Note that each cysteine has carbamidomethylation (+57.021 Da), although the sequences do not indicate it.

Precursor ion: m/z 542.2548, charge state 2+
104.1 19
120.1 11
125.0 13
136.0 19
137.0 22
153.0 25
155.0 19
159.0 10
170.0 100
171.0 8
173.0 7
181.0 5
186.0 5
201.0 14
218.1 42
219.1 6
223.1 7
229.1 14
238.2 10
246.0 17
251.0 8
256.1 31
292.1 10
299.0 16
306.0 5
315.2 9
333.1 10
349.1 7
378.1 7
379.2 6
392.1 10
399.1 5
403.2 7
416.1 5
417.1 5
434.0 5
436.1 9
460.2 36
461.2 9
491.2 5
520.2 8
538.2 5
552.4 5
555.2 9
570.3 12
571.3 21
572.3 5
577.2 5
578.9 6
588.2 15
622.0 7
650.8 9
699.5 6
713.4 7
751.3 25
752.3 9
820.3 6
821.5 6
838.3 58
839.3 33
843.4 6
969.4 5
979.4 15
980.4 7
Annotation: 155.0 y1, 256.1 y2, 403.2 y3, 460.2 y4, 588.2 y5, 751.3 y6, 838.3 y7, 969.4 y8, 246.0 b2, 333.1 b3, 137.0 y1-18, 238.2 y2-18, 570.3 y5-18, 571.3 y5-17, 820.3 y7-18, 229.1 b2-17, 315.2 b3-18, 218.1 a2, 104.1 immonium M, 120.1 immonium F, 136.0 immonium Y, 461.2 y4 M+1, 572.3 y5-17 M+1, 752.3 y6 M+1, 839.3 y7 M+1
Best hit: NMSYQGFTK[+8.0142]
Probability correct: 99%
Also possible: n/a
Monoisotopic mass: 1082.4946 Da | Mass error: +0.4 ppm | Intensity explained: 54% | Protein: Leucine--tRNA ligase, cytoplasmic (LARS1, Q9P2J5) | Location: 333-341 | Species: Homo sapiens | Precursor neutral mass: 1082.495 Da

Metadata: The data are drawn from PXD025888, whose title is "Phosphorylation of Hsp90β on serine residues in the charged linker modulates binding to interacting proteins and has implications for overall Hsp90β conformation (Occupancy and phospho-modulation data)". The sample was taken from Homo sapiens. The spectra were recorded on Orbitrap Fusion. Fragment m/z values are accurate only to about 0.5.